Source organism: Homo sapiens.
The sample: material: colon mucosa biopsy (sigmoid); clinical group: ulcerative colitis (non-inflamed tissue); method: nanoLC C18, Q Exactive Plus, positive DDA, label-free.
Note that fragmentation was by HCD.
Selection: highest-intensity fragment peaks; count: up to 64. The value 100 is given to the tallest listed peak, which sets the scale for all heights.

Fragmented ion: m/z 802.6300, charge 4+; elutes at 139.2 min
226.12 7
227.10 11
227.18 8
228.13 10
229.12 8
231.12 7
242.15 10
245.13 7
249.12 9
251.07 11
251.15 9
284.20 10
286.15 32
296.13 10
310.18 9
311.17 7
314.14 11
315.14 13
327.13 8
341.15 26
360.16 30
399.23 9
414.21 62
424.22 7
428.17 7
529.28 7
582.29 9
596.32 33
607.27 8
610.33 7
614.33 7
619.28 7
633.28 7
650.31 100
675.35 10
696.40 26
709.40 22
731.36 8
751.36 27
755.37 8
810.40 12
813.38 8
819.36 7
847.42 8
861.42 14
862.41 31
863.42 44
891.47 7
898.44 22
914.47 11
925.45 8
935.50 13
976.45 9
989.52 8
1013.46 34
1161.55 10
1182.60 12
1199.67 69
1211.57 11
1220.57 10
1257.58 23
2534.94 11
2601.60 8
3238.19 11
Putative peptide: GAGGALFVHRDTPENNPDTPFDFTPENYK isolated at M+1
Posterior probability: 85%
Not ruled out: something unlisted (prob. 15%)
Calculated monoisotopic mass: 3205.4741 Da | Backbone bonds with an ion: 9 of 28 | Source protein: NADH dehydrogenase [ubiquinone] flavoprotein 2, mitochondrial (NDUFV2, P19404) | Location: 33-61 | Species: Homo sapiens | Observed mass: 3206.491 Da (M+1 peak) | Residues whose order the peaks leave open: G1-A5, L6-T12, P13-T19, P20-F21, P25-E26, Y28-K29
Identified fragments:
226.12 7 ?
227.10 11 ?
227.18 8 ?
228.13 10 ?
229.12 8 ?
231.12 7 ?
242.15 10 int. GAL
245.13 7 ?
249.12 9 ?
251.07 11 ?
251.15 9 ?
284.20 10 ?
286.15 32 a5
296.13 10 ?
310.18 9 y2
311.17 7 ?
314.14 11 b5
315.14 13 ?
327.13 8 int. NPD
341.15 26 int. PEN
360.16 30 int. PFD
399.23 9 ?
414.21 62 ?
424.22 7 y3
428.17 7 ?
529.28 7 ?
582.29 9 ?
596.32 33 ?
607.27 8 ?
610.33 7 ?
614.33 7 ?
619.28 7 ?
633.28 7 y5-NH3
650.31 100 y5
675.35 10 ?
696.40 26 ?
709.40 22 ?
731.36 8 ?
751.36 27 y6
755.37 8 ?
810.40 12 b16-NH3²⁺
813.38 8 ?
819.36 7 ?
847.42 8 ?
861.42 14 ?
862.41 31 ?
863.42 44 ?
891.47 7 ?
898.44 22 y7
914.47 11 ?
925.45 8 ?
935.50 13 ?
976.45 9 ?
989.52 8 ?
1013.46 34 y8
1161.55 10 ?
1182.60 12 b12
1199.67 69 ?
1211.57 11 ?
1220.57 10 ?
1257.58 23 y10
2534.94 11 ?
2601.60 8 ?
3238.19 11 ?